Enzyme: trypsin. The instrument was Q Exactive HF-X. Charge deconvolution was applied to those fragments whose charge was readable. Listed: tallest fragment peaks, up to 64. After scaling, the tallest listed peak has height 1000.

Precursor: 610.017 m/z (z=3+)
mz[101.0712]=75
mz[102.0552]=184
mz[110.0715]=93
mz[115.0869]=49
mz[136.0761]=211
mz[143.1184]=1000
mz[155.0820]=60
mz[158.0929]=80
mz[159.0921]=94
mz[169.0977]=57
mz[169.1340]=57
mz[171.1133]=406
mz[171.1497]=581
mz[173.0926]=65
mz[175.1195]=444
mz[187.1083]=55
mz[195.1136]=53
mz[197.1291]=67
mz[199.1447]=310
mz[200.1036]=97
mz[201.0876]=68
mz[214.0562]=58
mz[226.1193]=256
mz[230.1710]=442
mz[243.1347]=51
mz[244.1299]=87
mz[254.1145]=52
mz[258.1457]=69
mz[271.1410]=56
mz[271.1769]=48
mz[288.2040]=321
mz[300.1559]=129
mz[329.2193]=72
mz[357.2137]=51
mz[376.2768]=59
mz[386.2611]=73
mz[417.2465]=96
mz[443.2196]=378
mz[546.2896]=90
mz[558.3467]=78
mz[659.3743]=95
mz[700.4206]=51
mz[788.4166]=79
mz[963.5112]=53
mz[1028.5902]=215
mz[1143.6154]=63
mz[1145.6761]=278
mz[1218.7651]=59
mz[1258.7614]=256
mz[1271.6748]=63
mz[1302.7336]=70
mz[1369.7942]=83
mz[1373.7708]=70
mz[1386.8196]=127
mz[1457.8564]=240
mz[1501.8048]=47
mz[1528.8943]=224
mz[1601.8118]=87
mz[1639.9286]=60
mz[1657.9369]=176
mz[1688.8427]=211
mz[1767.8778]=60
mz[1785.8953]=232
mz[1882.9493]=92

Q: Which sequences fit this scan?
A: GLEAAQIK(tmt)ELEELR (firm)

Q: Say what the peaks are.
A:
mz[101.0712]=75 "imm(Q)"
mz[102.0552]=184 "imm(E)"
mz[110.0715]=93 "unassigned"
mz[115.0869]=49 "unassigned"
mz[136.0761]=211 "unassigned"
mz[143.1184]=1000 "a2"
mz[155.0820]=60 "unassigned"
mz[158.0929]=80 "y1-NH3"
mz[159.0921]=94 "unassigned"
mz[169.0977]=57 "unassigned"
mz[169.1340]=57 "unassigned"
mz[171.1133]=406 "b2"
mz[171.1497]=581 "unassigned"
mz[173.0926]=65 "EA-CO internal"
mz[175.1195]=444 "y1"
mz[187.1083]=55 "unassigned"
mz[195.1136]=53 "unassigned"
mz[197.1291]=67 "unassigned"
mz[199.1447]=310 "unassigned"
mz[200.1036]=97 "AQ internal"
mz[201.0876]=68 "EA internal"
mz[214.0562]=58 "unassigned"
mz[226.1193]=256 "unassigned"
mz[230.1710]=442 "cleaved tag"
mz[243.1347]=51 "LE internal"
mz[244.1299]=87 "unassigned"
mz[254.1145]=52 "unassigned"
mz[258.1457]=69 "unassigned"
mz[271.1410]=56 "AAQ internal"
mz[271.1769]=48 "y2-NH3"
mz[288.2040]=321 "y2"
mz[300.1559]=129 "b3"
mz[329.2193]=72 "unassigned"
mz[357.2137]=51 "unassigned"
mz[376.2768]=59 "unassigned"
mz[386.2611]=73 "unassigned"
mz[417.2465]=96 "y3"
mz[443.2196]=378 "unassigned"
mz[546.2896]=90 "y4"
mz[558.3467]=78 "unassigned"
mz[659.3743]=95 "y5"
mz[700.4206]=51 "unassigned"
mz[788.4166]=79 "y6"
mz[963.5112]=53 "unassigned"
mz[1028.5902]=215 "unassigned"
mz[1143.6154]=63 "unassigned"
mz[1145.6761]=278 "y7"
mz[1218.7651]=59 "unassigned"
mz[1258.7614]=256 "y8"
mz[1271.6748]=63 "unassigned"
mz[1302.7336]=70 "unassigned"
mz[1369.7942]=83 "y9-NH3"
mz[1373.7708]=70 "unassigned"
mz[1386.8196]=127 "y9"
mz[1457.8564]=240 "y10"
mz[1501.8048]=47 "unassigned"
mz[1528.8943]=224 "y11"
mz[1601.8118]=87 "unassigned"
mz[1639.9286]=60 "y12-H2O"
mz[1657.9369]=176 "y12"
mz[1688.8427]=211 "unassigned"
mz[1767.8778]=60 "unassigned"
mz[1785.8953]=232 "unassigned"
mz[1882.9493]=92 "unassigned"

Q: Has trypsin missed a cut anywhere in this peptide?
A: 1, located after K8.

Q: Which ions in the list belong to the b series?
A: b2 and b3.

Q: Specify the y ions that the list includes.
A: y1, y2, y3, y4, y5, y6, y7, y8, y9, y10, y11 and y12.

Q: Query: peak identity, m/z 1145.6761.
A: Identity of m/z 1145.6761: y7 - the last 7 residues (KELEELR), charge 1+.